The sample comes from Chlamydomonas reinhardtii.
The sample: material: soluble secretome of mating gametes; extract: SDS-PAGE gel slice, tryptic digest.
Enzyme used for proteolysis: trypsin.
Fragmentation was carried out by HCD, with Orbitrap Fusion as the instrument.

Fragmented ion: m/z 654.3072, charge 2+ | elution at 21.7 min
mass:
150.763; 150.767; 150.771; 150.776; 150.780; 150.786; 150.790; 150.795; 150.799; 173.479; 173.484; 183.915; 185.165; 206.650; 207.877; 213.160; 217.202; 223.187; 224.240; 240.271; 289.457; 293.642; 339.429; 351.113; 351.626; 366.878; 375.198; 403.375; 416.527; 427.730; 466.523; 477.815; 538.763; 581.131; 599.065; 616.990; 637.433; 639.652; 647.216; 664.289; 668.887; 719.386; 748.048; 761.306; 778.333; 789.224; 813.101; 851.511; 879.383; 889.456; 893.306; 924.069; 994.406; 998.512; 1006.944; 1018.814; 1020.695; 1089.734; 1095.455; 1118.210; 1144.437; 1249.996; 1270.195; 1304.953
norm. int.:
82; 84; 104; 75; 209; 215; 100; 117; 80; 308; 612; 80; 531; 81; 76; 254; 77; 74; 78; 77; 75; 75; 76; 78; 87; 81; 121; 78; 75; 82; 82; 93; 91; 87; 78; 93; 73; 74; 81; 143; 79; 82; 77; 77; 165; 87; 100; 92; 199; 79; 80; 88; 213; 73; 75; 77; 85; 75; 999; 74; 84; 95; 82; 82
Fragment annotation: 185.165 = a2, 213.160 = b2, 375.198 = y3, 664.289 = y6, 761.306 = y7-NH3, 778.333 = y7, 879.383 = y8, 994.406 = y9, 1095.455 = y10
Matches:
#1 IVTDTNSSDAER: very strong
Modified residues: none
Elemental formula: C51H86N16O24
Calculated mass: 1306.6001 Da
Precursor error: -0.2 ppm
Backbone bonds with an ion: 6 of 11
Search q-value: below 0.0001
Measured neutral mass: 1306.600 Da